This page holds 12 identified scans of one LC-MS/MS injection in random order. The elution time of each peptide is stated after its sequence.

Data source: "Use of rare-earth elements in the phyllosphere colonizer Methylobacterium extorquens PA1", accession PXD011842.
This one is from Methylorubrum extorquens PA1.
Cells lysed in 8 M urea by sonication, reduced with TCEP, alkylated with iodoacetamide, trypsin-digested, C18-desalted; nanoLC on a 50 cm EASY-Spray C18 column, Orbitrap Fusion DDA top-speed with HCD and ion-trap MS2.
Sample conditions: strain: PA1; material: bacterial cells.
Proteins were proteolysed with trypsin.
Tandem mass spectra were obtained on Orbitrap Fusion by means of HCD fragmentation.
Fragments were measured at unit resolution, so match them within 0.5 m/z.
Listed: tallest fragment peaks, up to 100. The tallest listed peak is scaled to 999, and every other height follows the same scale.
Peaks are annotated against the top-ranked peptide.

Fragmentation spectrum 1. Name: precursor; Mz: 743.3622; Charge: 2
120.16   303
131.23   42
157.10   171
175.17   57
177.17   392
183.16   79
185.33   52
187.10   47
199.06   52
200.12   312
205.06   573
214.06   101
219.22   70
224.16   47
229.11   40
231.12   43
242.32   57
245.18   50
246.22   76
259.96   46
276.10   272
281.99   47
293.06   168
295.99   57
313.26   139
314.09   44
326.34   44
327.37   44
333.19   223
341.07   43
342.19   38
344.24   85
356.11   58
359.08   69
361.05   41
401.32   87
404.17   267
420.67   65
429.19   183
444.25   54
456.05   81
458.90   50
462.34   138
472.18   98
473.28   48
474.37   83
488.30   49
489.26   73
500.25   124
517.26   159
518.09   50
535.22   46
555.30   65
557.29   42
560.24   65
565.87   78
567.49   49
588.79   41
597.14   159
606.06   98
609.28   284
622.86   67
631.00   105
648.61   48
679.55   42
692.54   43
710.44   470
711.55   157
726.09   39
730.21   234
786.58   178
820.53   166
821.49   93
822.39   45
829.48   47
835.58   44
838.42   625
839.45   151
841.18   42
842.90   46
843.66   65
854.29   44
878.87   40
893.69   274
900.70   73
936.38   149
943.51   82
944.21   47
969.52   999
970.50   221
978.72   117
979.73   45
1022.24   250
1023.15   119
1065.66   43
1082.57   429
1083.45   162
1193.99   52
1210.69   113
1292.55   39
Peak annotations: y1 at 175.17, y2 at 246.22, y3 at 333.19, y4 at 462.34, y5 at 609.28, y6 at 710.44, y7 at 838.42, y8 at 969.52, y9 at 1082.57, y10 at 1210.69, y10²⁺ at 606.06, b2 at 205.06, b3 at 276.10, b4 at 404.17, b5 at 517.26, y1-H2O at 157.10, y2-NH3 at 229.11, y4-H2O at 444.25, b2-H2O at 187.10, b5-NH3 at 500.25, a2 at 177.17, a5 at 489.26, imm(F) at 120.16, b5 13C at 518.09, y6 13C at 711.55, y7 13C at 839.45, y8 13C at 970.50, y9 13C at 1083.45
Peptide: GFAQLMQTFESAR, 0.99
Eluted at 83.9 min

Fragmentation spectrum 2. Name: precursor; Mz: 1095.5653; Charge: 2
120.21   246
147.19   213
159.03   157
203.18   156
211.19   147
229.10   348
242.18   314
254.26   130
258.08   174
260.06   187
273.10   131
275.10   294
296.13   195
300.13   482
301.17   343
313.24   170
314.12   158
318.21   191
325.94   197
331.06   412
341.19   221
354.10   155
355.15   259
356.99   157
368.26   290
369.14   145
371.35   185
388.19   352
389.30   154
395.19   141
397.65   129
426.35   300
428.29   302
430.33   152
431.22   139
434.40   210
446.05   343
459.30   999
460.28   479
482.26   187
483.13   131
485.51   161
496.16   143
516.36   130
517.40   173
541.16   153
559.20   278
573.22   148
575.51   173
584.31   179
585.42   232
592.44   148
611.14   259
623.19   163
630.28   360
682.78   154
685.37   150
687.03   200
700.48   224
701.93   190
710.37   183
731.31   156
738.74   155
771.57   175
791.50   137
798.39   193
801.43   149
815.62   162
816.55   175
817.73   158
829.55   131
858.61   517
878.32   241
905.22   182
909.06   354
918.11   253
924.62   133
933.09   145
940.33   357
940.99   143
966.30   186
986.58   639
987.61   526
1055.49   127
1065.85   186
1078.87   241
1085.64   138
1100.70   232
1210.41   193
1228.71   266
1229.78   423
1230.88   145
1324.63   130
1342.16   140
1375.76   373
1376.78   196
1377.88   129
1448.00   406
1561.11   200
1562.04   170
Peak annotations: y1 at 147.19, y2 at 275.10, y3 at 388.19, y4 at 459.30, y6 at 700.48, y7 at 771.57, y8 at 858.61, y9 at 986.58, y11 at 1228.71, y12 at 1375.76, y15²⁺ at 816.55, b2 at 229.10, b3 at 300.13, b4 at 431.22, b5 at 559.20, b6 at 630.28, b2-H2O at 211.19, b5-H2O at 541.16, b8-NH3 at 798.39, imm(F) at 120.21, y12 13C at 1376.78
Peptide: LDAMQANAFEIQSAQIALQK, 0.99
Eluted at 81.1 min

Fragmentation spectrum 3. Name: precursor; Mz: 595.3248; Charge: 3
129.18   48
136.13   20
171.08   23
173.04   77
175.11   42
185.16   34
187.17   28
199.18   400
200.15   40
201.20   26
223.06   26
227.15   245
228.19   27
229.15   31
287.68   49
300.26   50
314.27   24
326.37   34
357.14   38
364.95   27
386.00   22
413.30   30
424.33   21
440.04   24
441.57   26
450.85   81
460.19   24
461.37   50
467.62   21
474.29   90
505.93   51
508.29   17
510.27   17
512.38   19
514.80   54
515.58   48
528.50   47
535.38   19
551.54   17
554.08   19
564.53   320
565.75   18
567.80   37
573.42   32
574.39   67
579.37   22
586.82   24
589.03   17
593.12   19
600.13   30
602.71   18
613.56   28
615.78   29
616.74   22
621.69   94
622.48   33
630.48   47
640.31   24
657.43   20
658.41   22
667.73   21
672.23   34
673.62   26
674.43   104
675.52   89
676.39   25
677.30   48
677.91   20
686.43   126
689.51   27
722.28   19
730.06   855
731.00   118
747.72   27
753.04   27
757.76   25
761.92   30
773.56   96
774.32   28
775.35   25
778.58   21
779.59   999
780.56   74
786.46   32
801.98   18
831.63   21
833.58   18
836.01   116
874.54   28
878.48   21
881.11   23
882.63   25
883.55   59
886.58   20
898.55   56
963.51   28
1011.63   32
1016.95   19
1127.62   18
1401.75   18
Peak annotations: y1 at 175.11, y3 at 460.19, y4 at 573.42, y5 at 674.43, y7²⁺ at 450.85, y8²⁺ at 514.80, y9 at 1127.62, y9²⁺ at 564.53, y10²⁺ at 621.69, y11²⁺ at 686.43, y12²⁺ at 730.06, y13²⁺ at 779.59, y14²⁺ at 836.01, b2 at 227.15, b3 at 326.37, b4 at 413.30, y6-NH3 at 786.46, a2 at 199.18
Peptide: LLVSEDVQPETLRER, 0.99
Eluted at 49.3 min

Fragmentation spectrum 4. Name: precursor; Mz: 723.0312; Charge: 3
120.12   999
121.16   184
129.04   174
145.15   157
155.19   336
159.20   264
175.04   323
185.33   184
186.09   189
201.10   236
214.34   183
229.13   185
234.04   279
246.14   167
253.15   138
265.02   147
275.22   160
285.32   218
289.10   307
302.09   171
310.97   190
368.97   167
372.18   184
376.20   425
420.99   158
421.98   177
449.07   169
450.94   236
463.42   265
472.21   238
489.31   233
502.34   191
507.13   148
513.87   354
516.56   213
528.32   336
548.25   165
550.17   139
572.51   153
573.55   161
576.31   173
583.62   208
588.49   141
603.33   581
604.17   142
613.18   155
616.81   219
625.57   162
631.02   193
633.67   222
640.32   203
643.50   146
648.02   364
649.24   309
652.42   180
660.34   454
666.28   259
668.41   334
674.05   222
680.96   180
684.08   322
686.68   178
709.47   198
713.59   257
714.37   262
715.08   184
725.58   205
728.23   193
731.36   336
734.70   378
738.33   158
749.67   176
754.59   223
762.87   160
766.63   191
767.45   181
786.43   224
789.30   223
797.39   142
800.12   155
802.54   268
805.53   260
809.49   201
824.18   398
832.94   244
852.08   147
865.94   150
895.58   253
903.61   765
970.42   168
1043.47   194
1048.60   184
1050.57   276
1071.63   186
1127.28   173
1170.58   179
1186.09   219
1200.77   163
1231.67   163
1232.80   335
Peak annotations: y1 at 175.04, y2 at 289.10, y3 at 376.20, y4 at 489.31, y5 at 603.33, y6 at 731.36, y7 at 802.54, y8 at 903.61, y9 at 1050.57, y13²⁺ at 754.59, b7 at 660.34, b10 at 970.42, y6-NH3 at 714.37, a3 at 246.14, imm(F) at 120.12, y5 13C at 604.17
Peptide: VSSALDSPVNFFTAQNLSNR, 0.99
Eluted at 84.5 min

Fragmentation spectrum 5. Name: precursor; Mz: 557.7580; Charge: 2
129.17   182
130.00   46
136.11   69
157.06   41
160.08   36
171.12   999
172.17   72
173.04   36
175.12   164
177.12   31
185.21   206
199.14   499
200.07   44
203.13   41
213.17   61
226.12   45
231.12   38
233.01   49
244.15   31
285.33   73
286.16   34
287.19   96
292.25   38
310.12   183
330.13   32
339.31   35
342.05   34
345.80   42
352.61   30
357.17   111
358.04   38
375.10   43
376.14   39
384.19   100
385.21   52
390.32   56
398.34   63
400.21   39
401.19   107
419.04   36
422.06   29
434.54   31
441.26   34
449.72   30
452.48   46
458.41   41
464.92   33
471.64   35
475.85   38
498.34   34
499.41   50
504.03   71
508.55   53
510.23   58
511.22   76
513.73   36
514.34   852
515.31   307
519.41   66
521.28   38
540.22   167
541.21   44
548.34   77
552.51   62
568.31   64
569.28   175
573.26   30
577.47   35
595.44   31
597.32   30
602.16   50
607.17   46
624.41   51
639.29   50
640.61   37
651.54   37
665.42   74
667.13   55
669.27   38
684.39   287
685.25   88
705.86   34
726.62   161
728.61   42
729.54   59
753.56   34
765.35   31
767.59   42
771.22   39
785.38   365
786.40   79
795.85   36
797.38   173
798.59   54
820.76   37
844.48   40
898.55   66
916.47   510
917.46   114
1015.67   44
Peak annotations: y2 at 310.12, y5 at 569.28, y6 at 684.39, y7 at 785.38, y8 at 916.47, b2 at 199.14, b3 at 330.13, y1-H2O at 129.17, y7-H2O²⁺ at 384.19, a2 at 171.12, imm(Y) at 136.11, y6 13C at 685.25, y7 13C at 786.40, y8 13C at 917.46
Peptide: VVMTDGSDYK, 0.99
Eluted at 28.5 min

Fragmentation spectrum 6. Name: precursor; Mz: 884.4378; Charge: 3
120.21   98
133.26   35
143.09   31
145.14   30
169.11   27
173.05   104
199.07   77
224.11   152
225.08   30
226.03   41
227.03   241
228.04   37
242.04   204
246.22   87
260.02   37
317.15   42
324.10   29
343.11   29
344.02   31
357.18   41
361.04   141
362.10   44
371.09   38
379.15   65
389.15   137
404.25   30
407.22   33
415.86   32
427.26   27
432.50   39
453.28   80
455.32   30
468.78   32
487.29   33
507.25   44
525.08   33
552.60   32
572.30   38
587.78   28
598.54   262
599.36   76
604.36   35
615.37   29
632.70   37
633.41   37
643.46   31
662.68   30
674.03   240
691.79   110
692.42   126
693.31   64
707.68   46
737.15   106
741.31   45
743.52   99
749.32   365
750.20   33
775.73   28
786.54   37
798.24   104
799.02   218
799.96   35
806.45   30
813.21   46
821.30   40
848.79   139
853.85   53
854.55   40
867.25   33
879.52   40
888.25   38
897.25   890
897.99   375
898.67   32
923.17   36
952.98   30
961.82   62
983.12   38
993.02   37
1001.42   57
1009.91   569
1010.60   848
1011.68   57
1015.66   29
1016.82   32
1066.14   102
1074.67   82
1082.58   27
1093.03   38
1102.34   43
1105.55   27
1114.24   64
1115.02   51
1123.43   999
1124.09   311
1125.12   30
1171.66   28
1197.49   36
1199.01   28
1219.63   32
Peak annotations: y2 at 246.22, y10 at 1171.66, y12²⁺ at 691.79, y14²⁺ at 799.02, y15²⁺ at 848.79, y16²⁺ at 897.25, y16³⁺ at 598.54, y18²⁺ at 1009.91, y18³⁺ at 674.03, y20²⁺ at 1123.43, y20³⁺ at 749.32, y21³⁺ at 798.24, b2 at 173.05, b3 at 260.02, b4 at 407.22, b6 at 633.41, b3-H2O at 242.04, b4-H2O at 389.15, a2 at 145.14, y19²⁺ or y9 at 1074.67, imm(F) at 120.21
Peptide: ATSFPEPEPVTLPNPVAEERDEAR, 0.99
Eluted at 68.6 min

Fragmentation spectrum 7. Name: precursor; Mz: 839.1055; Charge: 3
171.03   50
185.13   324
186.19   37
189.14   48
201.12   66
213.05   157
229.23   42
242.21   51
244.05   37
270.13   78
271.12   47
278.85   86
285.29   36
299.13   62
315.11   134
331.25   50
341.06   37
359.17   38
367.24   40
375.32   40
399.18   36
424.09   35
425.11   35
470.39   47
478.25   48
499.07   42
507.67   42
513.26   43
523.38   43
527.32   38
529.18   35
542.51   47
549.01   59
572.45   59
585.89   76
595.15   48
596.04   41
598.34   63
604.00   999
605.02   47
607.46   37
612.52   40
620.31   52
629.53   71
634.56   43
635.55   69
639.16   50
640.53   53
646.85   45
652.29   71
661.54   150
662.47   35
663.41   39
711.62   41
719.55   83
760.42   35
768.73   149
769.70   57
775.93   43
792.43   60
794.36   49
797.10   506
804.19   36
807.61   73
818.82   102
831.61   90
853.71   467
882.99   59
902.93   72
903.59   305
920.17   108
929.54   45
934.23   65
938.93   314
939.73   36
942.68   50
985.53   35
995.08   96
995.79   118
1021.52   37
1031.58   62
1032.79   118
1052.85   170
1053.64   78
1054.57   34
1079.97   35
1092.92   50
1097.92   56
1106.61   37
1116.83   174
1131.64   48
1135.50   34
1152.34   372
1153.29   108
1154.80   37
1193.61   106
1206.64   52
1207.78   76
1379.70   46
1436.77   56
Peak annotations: y2 at 331.25, y10 at 1206.64, y10²⁺ at 604.00, y11²⁺ at 661.54, y12 at 1436.77, y14²⁺ at 797.10, y15²⁺ at 853.71, y16²⁺ at 902.93, y17²⁺ at 938.93, y18²⁺ at 995.08, y19²⁺ at 1052.85, y21²⁺ at 1116.83, y22²⁺ at 1152.34, b2 at 213.05, b6 at 527.32, b9-H2O at 792.43, a2 at 185.13, y13²⁺ or y22³⁺ at 768.73
Peptide: LVAGADLAVIGVDDPYC(cam)AAIAERR, 0.99
Eluted at 78.1 min

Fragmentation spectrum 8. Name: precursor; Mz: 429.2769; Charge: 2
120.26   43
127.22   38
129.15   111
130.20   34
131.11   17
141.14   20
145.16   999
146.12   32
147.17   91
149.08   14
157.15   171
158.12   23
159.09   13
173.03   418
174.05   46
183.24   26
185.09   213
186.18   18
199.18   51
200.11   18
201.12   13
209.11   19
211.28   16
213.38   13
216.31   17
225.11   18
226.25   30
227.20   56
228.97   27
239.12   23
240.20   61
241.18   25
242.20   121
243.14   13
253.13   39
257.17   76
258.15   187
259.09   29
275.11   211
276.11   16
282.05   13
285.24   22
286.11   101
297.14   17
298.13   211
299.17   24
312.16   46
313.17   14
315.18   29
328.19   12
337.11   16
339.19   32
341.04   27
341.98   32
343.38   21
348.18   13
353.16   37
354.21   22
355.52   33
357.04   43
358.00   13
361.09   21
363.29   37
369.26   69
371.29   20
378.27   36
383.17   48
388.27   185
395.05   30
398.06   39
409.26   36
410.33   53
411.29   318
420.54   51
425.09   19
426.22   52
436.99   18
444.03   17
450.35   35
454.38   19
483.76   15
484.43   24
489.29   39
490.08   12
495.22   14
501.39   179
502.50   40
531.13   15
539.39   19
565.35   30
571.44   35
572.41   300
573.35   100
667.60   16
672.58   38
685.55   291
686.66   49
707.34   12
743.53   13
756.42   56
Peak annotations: y1 at 147.17, y2 at 275.11, y3 at 388.27, y4 at 501.39, y5 at 572.41, y6 at 685.55, y7 at 756.42, b2 at 173.03, b3 at 286.11, y1-H2O at 129.15, y2-H2O at 257.17, y3-NH3 at 371.29, b4-H2O at 339.19, b6-H2O at 565.35, a2 at 145.16, a3 or y2-NH3 at 258.15, y4 13C at 502.50, y5 13C at 573.35, y6 13C at 686.66
Peptide: TALALLQK, 0.99
Eluted at 46.7 min

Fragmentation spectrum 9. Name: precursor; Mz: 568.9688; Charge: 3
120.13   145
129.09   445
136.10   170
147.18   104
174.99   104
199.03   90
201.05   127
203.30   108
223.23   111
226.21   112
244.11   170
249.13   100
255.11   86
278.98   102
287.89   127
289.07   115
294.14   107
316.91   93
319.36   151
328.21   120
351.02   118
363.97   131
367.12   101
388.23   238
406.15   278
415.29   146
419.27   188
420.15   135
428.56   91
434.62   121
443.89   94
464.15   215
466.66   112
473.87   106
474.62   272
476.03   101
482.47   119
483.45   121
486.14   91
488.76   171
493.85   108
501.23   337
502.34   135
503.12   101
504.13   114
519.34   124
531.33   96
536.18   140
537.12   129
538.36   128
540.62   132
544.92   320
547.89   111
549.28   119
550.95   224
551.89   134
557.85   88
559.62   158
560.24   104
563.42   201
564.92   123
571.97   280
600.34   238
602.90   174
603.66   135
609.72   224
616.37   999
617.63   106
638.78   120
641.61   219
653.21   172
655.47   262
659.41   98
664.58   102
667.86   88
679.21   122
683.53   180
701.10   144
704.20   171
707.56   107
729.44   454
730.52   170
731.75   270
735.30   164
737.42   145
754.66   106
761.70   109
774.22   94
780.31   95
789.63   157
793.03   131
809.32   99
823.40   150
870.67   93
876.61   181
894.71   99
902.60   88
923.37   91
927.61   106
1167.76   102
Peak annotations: y3 at 388.23, y5 at 616.37, y6 at 729.44, b2 at 129.09, b3 at 244.11, b8²⁺ at 415.29, b9²⁺ at 488.76, b12²⁺ at 659.41, b5 or y4 at 501.23, y10²⁺ or b11²⁺ at 602.90, imm(F) at 120.13, y6 13C at 730.52
Peptide: GADKEAKEFLDLVNR, 0.99
Eluted at 58.6 min

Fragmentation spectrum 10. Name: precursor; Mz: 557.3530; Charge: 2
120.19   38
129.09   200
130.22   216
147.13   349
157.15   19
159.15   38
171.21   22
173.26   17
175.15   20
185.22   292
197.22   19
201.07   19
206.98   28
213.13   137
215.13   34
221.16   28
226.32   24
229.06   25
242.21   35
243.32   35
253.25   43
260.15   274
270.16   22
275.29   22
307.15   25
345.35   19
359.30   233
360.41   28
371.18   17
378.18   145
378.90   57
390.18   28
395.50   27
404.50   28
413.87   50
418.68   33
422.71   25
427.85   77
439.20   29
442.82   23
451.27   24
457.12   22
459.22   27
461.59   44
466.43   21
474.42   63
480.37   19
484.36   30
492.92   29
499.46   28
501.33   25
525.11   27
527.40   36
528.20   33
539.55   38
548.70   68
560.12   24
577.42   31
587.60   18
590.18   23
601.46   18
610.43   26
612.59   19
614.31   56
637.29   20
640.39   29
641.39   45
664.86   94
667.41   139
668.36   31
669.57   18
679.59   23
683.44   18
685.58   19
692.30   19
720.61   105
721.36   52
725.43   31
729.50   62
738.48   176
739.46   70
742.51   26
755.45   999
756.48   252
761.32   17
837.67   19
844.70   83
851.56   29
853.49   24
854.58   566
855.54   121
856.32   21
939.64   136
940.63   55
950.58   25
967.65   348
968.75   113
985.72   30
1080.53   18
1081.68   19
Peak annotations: y1 at 147.13, y2 at 260.15, y3 at 359.30, y4 at 474.42, y8 at 844.70, b2 at 270.16, b5 at 527.40, b6 at 640.39, b7 at 755.45, b8 at 854.58, b9 at 967.65, y1-H2O at 129.09, b2-NH3 at 253.25, b7-NH3 at 738.48, b9-NH3 at 950.58, a9 at 939.64, b7²⁺ or y7-H2O²⁺ at 378.18, y3 13C at 360.41, b7-NH3 13C at 739.46, b8 13C at 855.54, b9 13C at 968.75
Peptide: LRASVLDVLK, 0.99
Eluted at 52.9 min

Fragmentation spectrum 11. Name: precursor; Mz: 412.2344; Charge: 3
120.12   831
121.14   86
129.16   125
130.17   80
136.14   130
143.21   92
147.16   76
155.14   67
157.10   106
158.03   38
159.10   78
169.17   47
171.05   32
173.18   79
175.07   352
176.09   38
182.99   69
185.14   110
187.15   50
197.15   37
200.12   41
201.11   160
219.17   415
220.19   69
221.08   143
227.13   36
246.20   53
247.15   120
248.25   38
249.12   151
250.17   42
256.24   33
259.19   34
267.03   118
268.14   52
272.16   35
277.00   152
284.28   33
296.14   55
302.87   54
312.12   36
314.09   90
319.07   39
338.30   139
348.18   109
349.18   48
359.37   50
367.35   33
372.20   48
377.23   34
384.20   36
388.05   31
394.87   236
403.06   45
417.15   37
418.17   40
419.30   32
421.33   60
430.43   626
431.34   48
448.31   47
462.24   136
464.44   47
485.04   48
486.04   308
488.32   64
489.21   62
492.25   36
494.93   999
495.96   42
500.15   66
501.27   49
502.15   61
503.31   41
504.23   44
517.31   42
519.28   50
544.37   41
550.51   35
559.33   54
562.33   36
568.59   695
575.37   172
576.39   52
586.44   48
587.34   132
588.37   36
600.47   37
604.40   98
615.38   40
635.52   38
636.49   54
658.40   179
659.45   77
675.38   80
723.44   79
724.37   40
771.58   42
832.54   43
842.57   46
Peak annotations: y1 at 175.07, y4 at 517.31, y5 at 604.40, y6 at 675.38, y6²⁺ at 338.30, y7²⁺ at 394.87, y9²⁺ at 494.93, y10²⁺ at 568.59, b2 at 247.15, y1-H2O at 157.10, y5-NH3 at 587.34, y6-NH3 at 658.40, y9-H2O²⁺ at 486.04, a2 at 219.17, a3 at 348.18, y3 or y8²⁺ at 430.43, imm(F) at 120.12, y5-NH3 13C at 588.37, y6-NH3 13C at 659.45
Peptide: VFEALASSVRR, 0.99
Eluted at 41.3 min

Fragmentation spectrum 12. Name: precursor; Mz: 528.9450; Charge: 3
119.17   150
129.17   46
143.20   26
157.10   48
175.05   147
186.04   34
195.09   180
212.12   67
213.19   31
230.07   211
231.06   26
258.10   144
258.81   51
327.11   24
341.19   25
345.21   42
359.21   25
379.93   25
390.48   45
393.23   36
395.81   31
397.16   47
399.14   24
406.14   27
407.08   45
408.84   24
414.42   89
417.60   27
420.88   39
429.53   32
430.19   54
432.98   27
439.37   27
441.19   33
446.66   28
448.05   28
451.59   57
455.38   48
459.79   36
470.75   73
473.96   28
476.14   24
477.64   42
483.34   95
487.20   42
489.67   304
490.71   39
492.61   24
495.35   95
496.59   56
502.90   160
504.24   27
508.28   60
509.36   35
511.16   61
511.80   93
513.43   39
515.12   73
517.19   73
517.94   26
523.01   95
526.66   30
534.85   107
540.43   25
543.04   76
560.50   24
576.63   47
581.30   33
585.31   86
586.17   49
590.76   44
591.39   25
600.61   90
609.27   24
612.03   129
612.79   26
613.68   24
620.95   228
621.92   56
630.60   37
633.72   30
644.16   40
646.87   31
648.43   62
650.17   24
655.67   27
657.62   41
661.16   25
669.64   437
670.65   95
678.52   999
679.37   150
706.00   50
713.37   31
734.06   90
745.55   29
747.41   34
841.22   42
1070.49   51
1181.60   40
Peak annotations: y1 at 175.05, y4²⁺ at 258.10, y9²⁺ at 534.85, y10²⁺ at 585.31, y11²⁺ at 620.95, y11³⁺ at 414.42, y12²⁺ at 678.52, y13³⁺ at 495.35, b2 at 230.07, b3 at 345.21, b5 at 517.19, b10 at 1070.49, y11-H2O²⁺ at 612.03, y12-H2O²⁺ at 669.64, b2-H2O at 212.12, b3-H2O at 327.11, y13-H2O³⁺ or y13-NH3³⁺ at 489.67, parent-H2O³⁺ at 523.01
Peptide: TQDATQGRPDIARR, 0.99
Eluted at 12.7 min